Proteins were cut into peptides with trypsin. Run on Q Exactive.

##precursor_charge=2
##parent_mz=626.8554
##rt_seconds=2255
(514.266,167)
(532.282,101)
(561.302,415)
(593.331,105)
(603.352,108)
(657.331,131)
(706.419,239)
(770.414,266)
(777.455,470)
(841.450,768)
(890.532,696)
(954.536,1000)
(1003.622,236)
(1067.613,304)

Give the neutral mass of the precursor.
1251.696 Da, where the mass equals 2 times (m/z − 1.00728).

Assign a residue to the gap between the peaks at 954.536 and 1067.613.
Spacing 113.077 -> leucine or isoleucine (L/I), residue mass 113.084.

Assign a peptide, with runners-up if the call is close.
  NAILAIM(ox)SIYK	near certain

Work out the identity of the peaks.
657.331,y(5)
770.414,y(6)
841.450,y(7)
954.536,y(8)
1067.613,y(9)
593.331,y(5)-CH4SO
706.419,y(6)-CH4SO
777.455,y(7)-CH4SO
890.532,y(8)-CH4SO
1003.622,y(9)-CH4SO